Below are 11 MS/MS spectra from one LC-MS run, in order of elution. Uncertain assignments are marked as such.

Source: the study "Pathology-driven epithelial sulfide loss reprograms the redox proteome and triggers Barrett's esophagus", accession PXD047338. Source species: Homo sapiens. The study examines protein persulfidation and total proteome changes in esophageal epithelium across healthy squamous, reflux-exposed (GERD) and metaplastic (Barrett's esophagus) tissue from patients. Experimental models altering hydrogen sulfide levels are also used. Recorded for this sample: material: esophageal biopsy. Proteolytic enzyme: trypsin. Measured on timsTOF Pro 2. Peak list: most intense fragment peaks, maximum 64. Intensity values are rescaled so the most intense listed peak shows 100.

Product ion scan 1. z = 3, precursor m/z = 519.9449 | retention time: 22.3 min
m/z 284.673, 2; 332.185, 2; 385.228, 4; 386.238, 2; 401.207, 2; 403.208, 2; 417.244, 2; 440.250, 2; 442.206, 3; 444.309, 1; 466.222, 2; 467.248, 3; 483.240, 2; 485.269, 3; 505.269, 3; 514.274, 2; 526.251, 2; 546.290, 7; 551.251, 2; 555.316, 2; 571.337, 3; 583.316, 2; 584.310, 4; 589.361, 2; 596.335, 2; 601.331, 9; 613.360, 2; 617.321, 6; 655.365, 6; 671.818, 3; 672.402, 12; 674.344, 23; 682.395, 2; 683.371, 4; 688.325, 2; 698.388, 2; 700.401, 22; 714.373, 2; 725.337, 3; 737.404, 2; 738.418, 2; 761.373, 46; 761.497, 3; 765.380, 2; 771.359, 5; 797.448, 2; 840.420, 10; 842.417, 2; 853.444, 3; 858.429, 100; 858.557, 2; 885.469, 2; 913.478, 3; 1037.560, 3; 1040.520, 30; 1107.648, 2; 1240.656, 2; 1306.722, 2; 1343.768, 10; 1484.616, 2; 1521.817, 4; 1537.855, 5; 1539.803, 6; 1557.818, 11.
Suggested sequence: SKKEQVPSGAELER
Certainty: high
Modifications: none | Calculated monoisotopic mass: 1556.8158 Da | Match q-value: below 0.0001 | Protein: LIM domain only protein 7 (LMO7, Q8WWI1) | Species: Homo sapiens | Residues the ladder does not order: S1-Q5, L12-R14
What each peak is: 386.238 [internal KKE], 417.244 [y3], 485.269 [internal KEQV], 514.274 [p-NH3^3+], 546.290 [y4], 583.316 [b5-H2O], 584.310 [b5-NH3], 601.331 [b5], 617.321 [y5], 672.402 [a6], 674.344 [y6], 682.395 [b6-H2O], 683.371 [b6-NH3], 700.401 [b6], 761.373 [y7], 797.448 [b7], 840.420 [y8-H2O], 858.429 [y8], 1557.818 [p]

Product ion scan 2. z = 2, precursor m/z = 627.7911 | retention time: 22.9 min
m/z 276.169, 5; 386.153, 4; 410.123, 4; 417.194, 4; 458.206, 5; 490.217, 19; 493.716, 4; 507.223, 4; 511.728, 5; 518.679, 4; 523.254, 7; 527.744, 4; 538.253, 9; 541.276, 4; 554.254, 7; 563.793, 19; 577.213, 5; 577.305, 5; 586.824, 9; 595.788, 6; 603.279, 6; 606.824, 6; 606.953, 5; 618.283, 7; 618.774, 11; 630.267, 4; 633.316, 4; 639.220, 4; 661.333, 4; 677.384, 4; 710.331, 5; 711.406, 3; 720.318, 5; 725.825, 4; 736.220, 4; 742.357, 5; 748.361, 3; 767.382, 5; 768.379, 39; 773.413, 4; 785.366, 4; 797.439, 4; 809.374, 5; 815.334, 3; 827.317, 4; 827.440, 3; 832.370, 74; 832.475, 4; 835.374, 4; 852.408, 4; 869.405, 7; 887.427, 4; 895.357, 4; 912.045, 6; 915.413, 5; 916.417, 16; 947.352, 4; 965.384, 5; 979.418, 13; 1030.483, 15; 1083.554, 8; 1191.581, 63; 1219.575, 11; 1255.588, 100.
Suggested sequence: FKM(+15.99)PEM(+15.99)HFR
Certainty: fairly high
Modifications: oxidation on M3 and oxidation on M6 | Calculated monoisotopic mass: 1253.5685 Da | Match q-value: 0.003 | Protein: Neuroblast differentiation-associated protein AHNAK (AHNAK, Q09666) | Species: Homo sapiens | Residues the ladder does not order: P4-R9
What each peak is: 276.169 [b2], 554.254 [y8^2+], 595.788 [p-CH4SO^2+], 618.774 [p-H2O^2+], 768.379 [y6-CH4SO], 815.334 [y6-NH3], 832.370 [y6], 915.413 [y7-CH4SO], 979.418 [y7]

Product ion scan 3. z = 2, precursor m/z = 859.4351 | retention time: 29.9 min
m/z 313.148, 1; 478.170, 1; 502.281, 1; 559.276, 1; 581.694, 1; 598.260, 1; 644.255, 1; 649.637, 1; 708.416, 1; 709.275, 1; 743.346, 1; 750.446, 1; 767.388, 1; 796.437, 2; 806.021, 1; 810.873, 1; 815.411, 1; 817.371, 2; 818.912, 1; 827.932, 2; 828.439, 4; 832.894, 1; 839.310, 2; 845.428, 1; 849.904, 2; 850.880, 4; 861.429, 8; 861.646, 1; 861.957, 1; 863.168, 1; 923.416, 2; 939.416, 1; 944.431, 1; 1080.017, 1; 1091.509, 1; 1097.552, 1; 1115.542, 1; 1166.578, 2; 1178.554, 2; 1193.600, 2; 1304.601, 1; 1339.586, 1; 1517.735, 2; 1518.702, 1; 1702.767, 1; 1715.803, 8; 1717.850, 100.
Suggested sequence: SPQVKPASTM(+15.99)GM(+15.99)GPLGK
Certainty: fairly high
Modifications: oxidation on M10 and oxidation on M12 | Calculated monoisotopic mass: 1716.8539 Da | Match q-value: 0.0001 | Protein: Treacle protein (TCOF1, Q13428) | Species: Homo sapiens | Residues the ladder does not order: S1-P2, V4-K5, P6-A7, T9-G13, P14-K17
What each peak is: 313.148 [b3], 708.416 [b7], 767.388 [y15^2+], 923.416 [y9], 1178.554 [y12], 1304.601 [b13], 1717.850 [p]

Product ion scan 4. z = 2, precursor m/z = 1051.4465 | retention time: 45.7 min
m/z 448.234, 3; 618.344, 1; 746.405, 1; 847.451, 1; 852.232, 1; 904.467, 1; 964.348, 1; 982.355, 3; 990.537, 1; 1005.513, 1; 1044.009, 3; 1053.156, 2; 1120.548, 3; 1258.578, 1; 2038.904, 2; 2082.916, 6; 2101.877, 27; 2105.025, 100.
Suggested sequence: SDM(+15.99)M(+15.99)EENIDTSAQAVAETK
Certainty: fairly high
Modifications: oxidation on M3 and oxidation on M4 | Calculated monoisotopic mass: 2100.8827 Da | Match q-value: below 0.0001 | Protein: High mobility group nucleosome-binding domain-containing protein 5 (HMGN5, P82970) | Species: Homo sapiens | Residues the ladder does not order: S1-I8, S11-A12, A14-V15, A16-K19
What each peak is: 448.234 [y4], 618.344 [y6], 746.405 [y7], 852.232 [b7-NH3], 904.467 [y9], 964.348 [b8-H2O], 982.355 [b8], 1005.513 [y10], 1120.548 [y11], 2101.877 [p]

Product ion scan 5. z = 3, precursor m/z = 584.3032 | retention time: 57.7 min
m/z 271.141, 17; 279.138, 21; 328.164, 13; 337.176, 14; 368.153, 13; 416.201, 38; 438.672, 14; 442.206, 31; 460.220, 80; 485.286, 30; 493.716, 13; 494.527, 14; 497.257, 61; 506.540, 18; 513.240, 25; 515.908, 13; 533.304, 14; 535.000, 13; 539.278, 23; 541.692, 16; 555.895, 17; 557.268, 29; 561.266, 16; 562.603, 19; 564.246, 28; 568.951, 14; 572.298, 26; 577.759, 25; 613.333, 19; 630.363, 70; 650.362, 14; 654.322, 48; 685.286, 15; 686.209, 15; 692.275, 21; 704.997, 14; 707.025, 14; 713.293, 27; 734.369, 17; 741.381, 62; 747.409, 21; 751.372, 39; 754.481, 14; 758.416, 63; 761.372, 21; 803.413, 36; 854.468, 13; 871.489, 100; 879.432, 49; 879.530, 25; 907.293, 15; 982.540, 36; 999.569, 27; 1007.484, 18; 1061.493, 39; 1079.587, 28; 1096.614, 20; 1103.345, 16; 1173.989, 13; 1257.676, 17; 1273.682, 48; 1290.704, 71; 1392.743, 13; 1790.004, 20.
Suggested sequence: (-17.03)-QTFTPPPQLQQQQVK
Certainty: fairly high
Modifications: cyclisation to pyroglutamate on the N-terminus | Calculated monoisotopic mass: 1749.9050 Da | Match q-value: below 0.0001 | Protein: Small proline-rich protein 3 (SPRR3, Q9UBC9) | Species: Homo sapiens | Residues the ladder does not order: Q1-T4, Q11-K15
What each peak is: 513.240 [internal QQQQ], 613.333 [y5-NH3], 630.363 [y5], 741.381 [y6-NH3], 758.416 [y6], 854.468 [y7-NH3], 871.489 [y7], 982.540 [y8-NH3], 999.569 [y8], 1079.587 [y9-NH3], 1096.614 [y9], 1273.682 [y11-NH3], 1290.704 [y11]

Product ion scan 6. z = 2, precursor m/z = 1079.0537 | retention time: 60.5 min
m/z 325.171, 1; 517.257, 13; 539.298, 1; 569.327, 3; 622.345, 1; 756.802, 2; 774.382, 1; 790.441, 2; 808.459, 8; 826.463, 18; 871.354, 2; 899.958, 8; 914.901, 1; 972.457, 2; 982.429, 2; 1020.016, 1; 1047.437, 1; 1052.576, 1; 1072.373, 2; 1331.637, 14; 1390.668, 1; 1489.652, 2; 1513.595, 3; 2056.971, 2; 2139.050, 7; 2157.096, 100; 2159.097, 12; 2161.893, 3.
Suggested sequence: TVGTPIASVPGSTNTGTVPGSEK
Certainty: low
What each peak is: 517.257 [y5], 569.327 [b6], 808.459 [b9-H2O], 826.463 [b9], 899.958 [y19^2+], 972.457 [y10-NH3], 1020.016 [y22-NH3^2+], 1331.637 [y14], 2157.096 [p]

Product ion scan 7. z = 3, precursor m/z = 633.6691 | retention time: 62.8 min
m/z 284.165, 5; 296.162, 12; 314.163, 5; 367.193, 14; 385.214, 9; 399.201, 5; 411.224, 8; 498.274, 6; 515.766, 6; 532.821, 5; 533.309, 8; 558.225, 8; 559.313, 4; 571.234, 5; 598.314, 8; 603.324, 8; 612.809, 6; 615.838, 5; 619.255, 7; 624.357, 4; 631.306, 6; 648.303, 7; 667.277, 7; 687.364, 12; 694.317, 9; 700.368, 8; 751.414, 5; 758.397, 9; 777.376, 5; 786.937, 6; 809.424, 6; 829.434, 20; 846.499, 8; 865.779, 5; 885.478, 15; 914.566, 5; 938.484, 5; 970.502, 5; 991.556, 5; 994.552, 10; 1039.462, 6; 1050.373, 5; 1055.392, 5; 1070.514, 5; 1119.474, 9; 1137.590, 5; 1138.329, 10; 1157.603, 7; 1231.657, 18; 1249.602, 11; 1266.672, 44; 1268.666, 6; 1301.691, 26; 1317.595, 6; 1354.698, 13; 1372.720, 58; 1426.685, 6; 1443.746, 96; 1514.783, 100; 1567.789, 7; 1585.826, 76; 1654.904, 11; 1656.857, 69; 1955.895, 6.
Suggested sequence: ELAAAAAAGGVSEEELVRR
Certainty: fairly high
Modifications: none | Calculated monoisotopic mass: 1897.9858 Da | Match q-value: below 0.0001 | Protein: Tumor necrosis factor alpha-induced protein 2 (TNFAIP2, Q03169) | Species: Homo sapiens | Residues the ladder does not order: A8-R19
What each peak is: 296.162 [b3-H2O], 367.193 [b4-H2O], 385.214 [b4], 598.314 [b7], 885.478 [y18^2+], 1301.691 [y12], 1354.698 [y13-H2O], 1372.720 [y13], 1443.746 [y14], 1514.783 [y15], 1567.789 [y16-H2O], 1585.826 [y16], 1656.857 [y17]

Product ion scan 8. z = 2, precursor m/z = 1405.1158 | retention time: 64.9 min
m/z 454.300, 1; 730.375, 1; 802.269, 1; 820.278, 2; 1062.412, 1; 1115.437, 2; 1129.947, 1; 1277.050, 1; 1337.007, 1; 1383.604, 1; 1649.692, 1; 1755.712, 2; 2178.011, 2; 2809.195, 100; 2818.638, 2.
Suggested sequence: EEEEDSTIEASDQVSDDTVEM(+15.99)PLPK
Certainty: fairly high
Modifications: oxidation on M21 | Calculated monoisotopic mass: 2808.2019 Da | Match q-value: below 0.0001 | Protein: Nucleoprotein TPR (TPR, P12270) | Species: Homo sapiens | Residues the ladder does not order: E1-D5, S6-T7, I8-E9, A10-S15, D16-V19, E20-M21, P22-K25
What each peak is: 454.300 [y4], 730.375 [y6], 802.269 [b7-H2O], 820.278 [b7], 1062.412 [b9], 1115.437 [b10-H2O], 1649.692 [b15], 2178.011 [y20], 2809.195 [p]

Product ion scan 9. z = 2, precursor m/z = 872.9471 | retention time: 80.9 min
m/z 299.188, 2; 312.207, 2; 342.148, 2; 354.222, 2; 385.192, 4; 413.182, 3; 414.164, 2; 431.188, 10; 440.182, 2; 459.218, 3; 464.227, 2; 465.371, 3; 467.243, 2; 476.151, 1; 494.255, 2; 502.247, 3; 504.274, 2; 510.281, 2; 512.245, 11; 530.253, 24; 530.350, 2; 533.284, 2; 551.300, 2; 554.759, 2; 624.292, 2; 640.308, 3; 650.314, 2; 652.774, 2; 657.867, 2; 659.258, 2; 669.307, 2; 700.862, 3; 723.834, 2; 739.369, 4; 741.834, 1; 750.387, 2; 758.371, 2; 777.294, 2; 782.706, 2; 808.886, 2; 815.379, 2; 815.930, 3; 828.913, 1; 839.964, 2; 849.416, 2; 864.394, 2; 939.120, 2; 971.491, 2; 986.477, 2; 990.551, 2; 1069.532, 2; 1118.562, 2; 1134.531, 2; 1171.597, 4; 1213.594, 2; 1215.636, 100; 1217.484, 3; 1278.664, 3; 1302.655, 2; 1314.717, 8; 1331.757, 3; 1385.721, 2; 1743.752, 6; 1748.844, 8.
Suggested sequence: ASNSAVPPATVEAFVER
Certainty: fairly high
Modifications: none | Calculated monoisotopic mass: 1743.8792 Da | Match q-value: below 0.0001 | Protein: Calcium-activated chloride channel regulator 2 (CLCA2, Q9UQC9) | Species: Homo sapiens | Residues the ladder does not order: A1-S4, P8-V11, E12-R17
What each peak is: 413.182 [b5-H2O], 414.164 [b5-NH3], 431.188 [b5], 467.243 [y8-NH3^2+], 512.245 [b6-H2O], 530.253 [b6], 657.867 [y12^2+], 750.387 [y6], 828.913 [y16-NH3^2+], 1118.562 [y10], 1215.636 [y11], 1314.717 [y12], 1385.721 [y13]

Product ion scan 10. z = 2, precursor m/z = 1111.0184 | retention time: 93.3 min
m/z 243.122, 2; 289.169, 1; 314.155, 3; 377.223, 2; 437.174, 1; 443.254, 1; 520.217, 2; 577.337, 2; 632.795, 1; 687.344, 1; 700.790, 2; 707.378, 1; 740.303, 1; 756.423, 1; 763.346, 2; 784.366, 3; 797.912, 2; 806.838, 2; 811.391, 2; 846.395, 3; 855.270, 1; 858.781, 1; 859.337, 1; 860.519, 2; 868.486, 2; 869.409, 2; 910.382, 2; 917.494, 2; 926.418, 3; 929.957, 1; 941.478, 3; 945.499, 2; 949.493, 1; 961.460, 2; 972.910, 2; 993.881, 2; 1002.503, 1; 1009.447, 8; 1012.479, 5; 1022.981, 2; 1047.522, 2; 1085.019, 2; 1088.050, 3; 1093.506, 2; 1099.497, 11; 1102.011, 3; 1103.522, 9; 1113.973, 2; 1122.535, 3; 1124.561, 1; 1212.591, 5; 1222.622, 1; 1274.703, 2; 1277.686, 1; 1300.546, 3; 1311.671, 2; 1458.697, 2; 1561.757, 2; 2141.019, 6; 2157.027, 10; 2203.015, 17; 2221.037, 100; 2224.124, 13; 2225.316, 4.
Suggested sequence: YLDEELM(+15.99)VLSSNSM(+15.99)SLTTR
Certainty: fairly high
Modifications: oxidation on M7 and oxidation on M14 | Calculated monoisotopic mass: 2220.0290 Da | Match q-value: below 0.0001 | Protein: LIM domain only protein 7 (LMO7, Q8WWI1) | Species: Homo sapiens | Residues the ladder does not order: Y1-L6, S11-N12, S13-M14, S15-R19
What each peak is: 577.337 [y5], 763.346 [b6], 811.391 [y7], 910.382 [b7], 1009.447 [b8], 1012.479 [y9], 1099.497 [y10], 1102.011 [p-H2O^2+], 1122.535 [b9], 1212.591 [y11], 1311.671 [y12], 1458.697 [y13], 2221.037 [p]

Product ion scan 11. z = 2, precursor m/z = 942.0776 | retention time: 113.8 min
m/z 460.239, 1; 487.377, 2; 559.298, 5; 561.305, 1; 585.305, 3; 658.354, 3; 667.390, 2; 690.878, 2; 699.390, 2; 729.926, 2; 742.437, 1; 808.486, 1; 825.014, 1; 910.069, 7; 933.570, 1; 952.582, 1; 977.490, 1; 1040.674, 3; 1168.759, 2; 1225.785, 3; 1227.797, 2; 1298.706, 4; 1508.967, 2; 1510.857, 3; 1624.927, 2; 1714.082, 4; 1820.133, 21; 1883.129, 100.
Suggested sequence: VAGM(+15.99)LAVGKEVNLVLLLK
Certainty: fairly high
Modifications: oxidation on M4 | Calculated monoisotopic mass: 1882.1325 Da | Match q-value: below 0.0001 | Protein: Protein-glutamine gamma-glutamyltransferase E (TGM3, Q08188) | Species: Homo sapiens | Residues the ladder does not order: V1-M4, L5-V7, E10-L13, L16-K18
What each peak is: 658.354 [b7], 690.878 [b14-NH3^2+], 699.390 [b14^2+], 910.069 [p-CH4SO^2+], 1040.674 [y9], 1168.759 [y10], 1225.785 [y11], 1298.706 [b13], 1508.967 [y14], 1510.857 [b15], 1883.129 [p]